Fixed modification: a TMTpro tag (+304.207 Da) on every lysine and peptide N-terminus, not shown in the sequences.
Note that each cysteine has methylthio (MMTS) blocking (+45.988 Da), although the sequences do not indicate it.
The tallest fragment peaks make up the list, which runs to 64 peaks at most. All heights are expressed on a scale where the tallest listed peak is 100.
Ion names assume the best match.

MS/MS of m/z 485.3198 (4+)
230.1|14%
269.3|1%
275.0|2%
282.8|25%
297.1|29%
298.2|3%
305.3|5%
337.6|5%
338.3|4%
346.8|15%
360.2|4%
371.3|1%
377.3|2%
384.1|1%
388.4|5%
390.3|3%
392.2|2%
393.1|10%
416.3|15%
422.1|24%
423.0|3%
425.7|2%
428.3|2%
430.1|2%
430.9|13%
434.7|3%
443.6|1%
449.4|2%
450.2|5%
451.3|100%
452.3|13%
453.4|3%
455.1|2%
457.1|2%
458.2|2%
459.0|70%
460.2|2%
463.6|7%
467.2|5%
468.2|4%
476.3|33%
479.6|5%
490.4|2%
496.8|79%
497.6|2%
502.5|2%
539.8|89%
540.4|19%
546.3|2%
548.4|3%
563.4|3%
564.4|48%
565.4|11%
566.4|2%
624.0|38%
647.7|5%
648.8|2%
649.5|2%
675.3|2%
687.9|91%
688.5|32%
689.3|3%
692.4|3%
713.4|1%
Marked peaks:
ion	m/z
y1 +K	451.3
y2 +L	564.4
y2²⁺	282.8
y3 +Q	692.4
y3²⁺	346.8
y5²⁺ +PA	430.9
b4²⁺	539.8
b6²⁺ +PA	624.0
b7²⁺ +Q	687.9
y1 M+1	452.3
y2 M+1	565.4
Candidate: KIEVPAQLK (0.99)
Modified residues: only the fixed ones | Molecular formula: C71[13C]21H159N15[15N]6O22 | Calculated monoisotopic mass: 1937.2495 Da | Matched intensity: 50% | Bonds covered: 4 of 8 | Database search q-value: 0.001 | Source protein: Protein ELYS (AHCTF1, Q8WYP5) | Protein positions: 2133-2141 | Observed mass: 1937.250 Da

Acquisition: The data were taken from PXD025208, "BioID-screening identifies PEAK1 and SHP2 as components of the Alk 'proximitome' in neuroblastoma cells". Sample from Homo sapiens. Experimental condition: strain: neuroblastoma cell line expressing inducible ALK-BirA*; material: cells; extract: streptavidin pull-down of biotinylated proteins. Peptides were produced with trypsin as the protease. Instrument: Orbitrap Fusion Lumos; fragmentation: CID. Fragment tolerance: 0.5 m/z.